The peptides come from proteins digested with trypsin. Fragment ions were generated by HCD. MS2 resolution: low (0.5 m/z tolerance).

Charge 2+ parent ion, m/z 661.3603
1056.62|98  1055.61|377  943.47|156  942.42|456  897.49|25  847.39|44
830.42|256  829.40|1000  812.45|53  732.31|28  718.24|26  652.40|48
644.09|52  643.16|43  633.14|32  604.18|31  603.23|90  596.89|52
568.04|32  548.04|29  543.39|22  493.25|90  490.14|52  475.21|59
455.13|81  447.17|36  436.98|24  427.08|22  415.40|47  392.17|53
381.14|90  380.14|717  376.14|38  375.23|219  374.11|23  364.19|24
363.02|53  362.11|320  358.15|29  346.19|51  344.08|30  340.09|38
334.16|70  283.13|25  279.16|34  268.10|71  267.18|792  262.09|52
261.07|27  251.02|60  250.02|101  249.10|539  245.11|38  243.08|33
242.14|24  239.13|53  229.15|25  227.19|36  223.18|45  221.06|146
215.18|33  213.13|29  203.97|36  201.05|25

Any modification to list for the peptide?
Modifications to report: none.

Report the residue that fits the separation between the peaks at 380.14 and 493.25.
The observed gap, 113.11, agrees with the residue mass of leucine or isoleucine (L/I), 113.08.

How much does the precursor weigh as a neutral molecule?
Computed: 1320.706 Da. Method: (m/z − 1.00728) × 2.

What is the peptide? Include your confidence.
EHILPELDISR (high)

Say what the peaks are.
239.13 a2 | 245.11 y2-NH3 | 249.10 b2-H2O | 262.09 y2 | 267.18 b2 | 362.11 b3-H2O | 363.02 b3-H2O iso1 | 375.23 y3 | 376.14 y3 iso1 | 380.14 b3 | 381.14 b3 iso1 | 475.21 b4-H2O | 490.14 y4 | 493.25 b4 | 603.23 y5 | 604.18 y5 iso1 | 732.31 y6 | 812.45 y7-NH3 | 829.40 y7 | 830.42 y7 iso1 | 942.42 y8 | 943.47 y8 iso1 | 1055.61 y9 | 1056.62 y9 iso1

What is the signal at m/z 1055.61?
The peak at m/z 1055.61 is the ion y9, which here means the last 9 residues (ILPELDISR), charge 1+.